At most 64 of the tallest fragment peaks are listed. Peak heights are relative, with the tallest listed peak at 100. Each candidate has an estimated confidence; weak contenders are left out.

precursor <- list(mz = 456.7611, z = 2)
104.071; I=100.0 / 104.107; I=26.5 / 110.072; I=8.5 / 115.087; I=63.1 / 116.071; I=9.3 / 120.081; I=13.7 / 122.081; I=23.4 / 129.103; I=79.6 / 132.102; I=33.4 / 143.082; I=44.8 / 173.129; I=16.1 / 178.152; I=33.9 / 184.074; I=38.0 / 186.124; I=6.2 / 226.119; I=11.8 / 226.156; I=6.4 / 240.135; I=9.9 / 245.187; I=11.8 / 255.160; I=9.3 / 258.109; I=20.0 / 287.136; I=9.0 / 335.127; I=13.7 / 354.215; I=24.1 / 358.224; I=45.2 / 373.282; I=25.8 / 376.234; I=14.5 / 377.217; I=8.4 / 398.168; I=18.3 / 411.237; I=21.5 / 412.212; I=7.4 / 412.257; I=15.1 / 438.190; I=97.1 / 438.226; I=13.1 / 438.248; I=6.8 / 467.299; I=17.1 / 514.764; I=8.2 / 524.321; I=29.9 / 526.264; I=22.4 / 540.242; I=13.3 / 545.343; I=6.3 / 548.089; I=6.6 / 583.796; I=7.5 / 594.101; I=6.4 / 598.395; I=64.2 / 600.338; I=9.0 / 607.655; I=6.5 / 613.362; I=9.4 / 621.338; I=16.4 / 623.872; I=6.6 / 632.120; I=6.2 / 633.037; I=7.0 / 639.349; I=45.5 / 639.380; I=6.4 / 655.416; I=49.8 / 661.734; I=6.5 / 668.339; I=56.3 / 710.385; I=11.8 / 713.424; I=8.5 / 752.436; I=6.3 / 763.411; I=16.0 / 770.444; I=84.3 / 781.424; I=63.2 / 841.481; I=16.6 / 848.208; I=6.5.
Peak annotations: 132.102 = y1 +L, 245.187 = y2 +L, 373.282 = y3 +K, 598.395 = y5 +PQ, 655.416 = y6 +G, 770.444 = y7 +D, 841.481 = y8 +A, 143.082 = b2 +AA, 258.109 = b3 +D, 540.242 = b6 +GPQ, 668.339 = b7 +K, 781.424 = b8 +L, 752.436 = y7-H2O, 763.411 = b8-H2O, 115.087 = a2, 354.215 = PQK internal, 398.168 = DGPQ internal, 411.237 = GPQK internal, 467.299 = PQKL internal
Possible identities:
1. AADGPQKLL	secure
Modifications: none; Precursor mass error: +0.0 ppm; Share of listed intensity explained: 43%; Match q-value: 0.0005; From protein: Ribosomal RNA small subunit methyltransferase NEP1 (EMG1, Q92979); Residues: 148-156

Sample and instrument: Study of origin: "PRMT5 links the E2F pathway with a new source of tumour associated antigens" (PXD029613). The sample was taken from Homo sapiens. The sample: strain: HCT116; material: colon cancer cells. The peptides went into the measurement without being digested by a protease. The mass spectrometer used for acquisition was Orbitrap Fusion Lumos.